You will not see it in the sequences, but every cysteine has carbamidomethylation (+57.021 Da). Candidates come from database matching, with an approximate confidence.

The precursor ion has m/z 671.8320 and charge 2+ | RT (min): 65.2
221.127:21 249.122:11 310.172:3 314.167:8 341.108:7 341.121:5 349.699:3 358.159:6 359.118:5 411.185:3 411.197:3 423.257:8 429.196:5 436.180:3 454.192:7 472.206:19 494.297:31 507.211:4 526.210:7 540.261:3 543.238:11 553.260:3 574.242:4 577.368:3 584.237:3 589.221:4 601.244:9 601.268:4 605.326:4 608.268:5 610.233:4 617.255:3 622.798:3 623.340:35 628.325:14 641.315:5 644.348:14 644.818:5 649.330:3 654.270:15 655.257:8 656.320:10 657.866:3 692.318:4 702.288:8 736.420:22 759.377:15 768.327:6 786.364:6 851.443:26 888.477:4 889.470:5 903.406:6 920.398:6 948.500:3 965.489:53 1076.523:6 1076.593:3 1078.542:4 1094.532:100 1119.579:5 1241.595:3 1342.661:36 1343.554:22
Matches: {"TFENDLEAIYK": "99%"}
PTMs: none | Elemental formula: C61H91N13O21 | Calculated mass: 1341.6452 Da | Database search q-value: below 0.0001
Assigned peaks:
* 221.127 = a2
* 249.122 = b2
* 310.172 = y2
* 314.167 = internal LEA
* 341.108 = internal END-H2O
* 358.159 = internal DLE
* 359.118 = internal END
* 423.257 = y3
* 429.196 = internal DLEA
* 494.297 = y4
* 589.221 = b5-H2O
* 605.326 = y5-H2O
* 623.340 = y5
* 736.420 = y6
* 851.443 = y7
* 920.398 = b8
* 965.489 = y8
* 1076.523 = y9-H2O
* 1094.532 = y9
* 1241.595 = y10

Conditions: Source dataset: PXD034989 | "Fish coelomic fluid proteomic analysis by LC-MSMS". enzyme=trypsin. The data come from timsTOF Pro.